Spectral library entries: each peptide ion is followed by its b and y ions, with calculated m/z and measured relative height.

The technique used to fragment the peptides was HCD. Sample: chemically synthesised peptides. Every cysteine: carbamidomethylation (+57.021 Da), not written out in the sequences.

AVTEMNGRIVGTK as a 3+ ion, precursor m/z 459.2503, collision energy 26
147.1128 4 y1
171.1128 9 b2
248.1605 1 y2
272.1605 1 b3
305.1819 3 y3
404.2504 1 y4
422.7536 2 y8 2+
488.2738 13 y9 2+
517.3344 1 y5
552.7952 11 y10 2+
603.3190 100 y11 2+
652.8532 3 y12 2+
730.4570 1 y7
844.4999 3 y8
975.5404 5 y9

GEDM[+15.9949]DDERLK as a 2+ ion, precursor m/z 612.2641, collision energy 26
147.1128 21 y1
187.0713 15 b2
302.0983 22 b3
388.2009 4 y6 2+
416.2980 10 y3
449.1337 17 b4
461.7186 93 y7 2+
519.2321 100 y8 2+
545.3406 47 y4
564.1606 28 b5
583.7534 10 y9 2+
660.3675 50 y5
679.1876 22 b6
775.3945 50 y6
922.4299 7 y7
964.3312 11 b8
1037.4568 11 y8
1077.4153 16 b9

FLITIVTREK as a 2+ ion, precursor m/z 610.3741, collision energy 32
147.1128 3 y1
261.1598 77 b2
276.1554 1 y2
316.6899 1 y5 2+
373.2320 5 y6 2+
374.2438 8 b3
423.7558 10 y7 2+
432.2565 4 y3
475.2915 8 b4
480.2979 25 y8 2+
533.3042 16 y4
536.8398 8 y9 2+
588.3755 1 b5
632.3726 50 y5
745.4567 39 y6
846.5043 100 y7
944.5928 1 b8
959.5884 57 y8
1072.6725 3 y9

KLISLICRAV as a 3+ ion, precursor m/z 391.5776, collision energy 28
118.0863 2 y1
189.1234 1 y2
242.1863 1 b2
253.1312 4 y4 2+
309.6732 7 y5 2+
345.2245 6 y3
355.2704 4 b3
366.2153 1 y6 2+
442.3024 16 b4
492.8048 2 b8 2+
505.2551 100 y4
522.8154 1 y9 2+
528.3234 1 b9 2+
555.3865 48 b5
618.3392 22 y5
668.4705 2 b6
731.4233 1 y6
818.4553 1 y7